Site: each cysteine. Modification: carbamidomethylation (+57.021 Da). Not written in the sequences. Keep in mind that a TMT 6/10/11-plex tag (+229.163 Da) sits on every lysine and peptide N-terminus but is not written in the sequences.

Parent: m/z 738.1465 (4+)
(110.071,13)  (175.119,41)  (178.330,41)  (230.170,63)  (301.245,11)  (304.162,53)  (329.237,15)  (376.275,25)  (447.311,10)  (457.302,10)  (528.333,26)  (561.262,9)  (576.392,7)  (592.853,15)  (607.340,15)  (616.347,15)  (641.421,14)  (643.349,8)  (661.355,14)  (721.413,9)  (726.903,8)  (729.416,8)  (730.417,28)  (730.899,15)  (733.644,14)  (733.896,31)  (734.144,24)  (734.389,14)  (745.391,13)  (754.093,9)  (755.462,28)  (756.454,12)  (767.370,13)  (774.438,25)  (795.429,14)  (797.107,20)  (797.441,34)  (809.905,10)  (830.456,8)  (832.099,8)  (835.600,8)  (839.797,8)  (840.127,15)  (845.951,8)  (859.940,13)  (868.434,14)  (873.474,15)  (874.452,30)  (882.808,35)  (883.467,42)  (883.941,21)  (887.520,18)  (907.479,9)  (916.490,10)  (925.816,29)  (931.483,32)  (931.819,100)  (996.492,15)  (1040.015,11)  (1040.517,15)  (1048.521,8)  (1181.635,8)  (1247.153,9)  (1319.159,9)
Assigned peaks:
mz,ion
230.170,intact tag
304.162,y2
175.119,y1
882.808,b19(3+)
797.441,b17(3+) iso1
733.896,precursor-NH3(4+)
874.452,y20(3+)
925.816,b20(3+)
730.417,b15(3+)
755.462,b5
528.333,b3
734.144,precursor-NH3(4+) iso1
797.107,b17(3+)
840.127,b18(3+) iso1
1040.517,y15-NH3(2+) iso1
607.340,y8-H2O(2+)
996.492,y14-NH3(2+)
329.237,b1
730.899,b11(2+)
616.347,y8(2+)
592.853,b9(2+)
734.389,precursor-NH3(4+) iso2
641.421,b4
733.644,precursor-H2O(4+)
795.429,b12(2+)
859.940,b13(2+)
745.391,y10(2+)
301.245,a1
1040.015,y15-NH3(2+)
457.302,b2
916.490,b14(2+)
809.905,y11(2+)
754.093,b16(3+)
907.479,b14-H2O(2+)
561.262,y4
1247.153,y19(2+)
839.797,b18(3+)
1048.521,y15(2+)
Peptide: VQAINVSSRFEEEIKAEQEER
Assignment confidence: very strong
Formula: C121[13C]8H211N33[15N]2O43; Calculated monoisotopic mass: 2948.5609 Da; Matched intensity: 61%; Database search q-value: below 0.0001; Protein: EF-hand domain-containing protein D2 (EFHD2, Q96C19); Position in protein: 198-218; Taxon: Homo sapiens; Precursor neutral mass: 2948.557 Da; Order not shown by the fragments: S7-R9
Likely co-fragmented peptide: GCITIIGGGDTATCCAK/3 at m/z 738.37, with y1 376.275, y2 447.311, b4 661.355, y4 767.370, b5 774.438, b6 887.520

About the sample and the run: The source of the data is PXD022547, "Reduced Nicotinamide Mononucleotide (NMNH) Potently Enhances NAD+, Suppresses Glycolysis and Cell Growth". Sample organism: Homo sapiens. Experimental condition: material: cultured cells. The protease used was trypsin. Peptides were fragmented with HCD and the spectra were recorded on Orbitrap Fusion Lumos.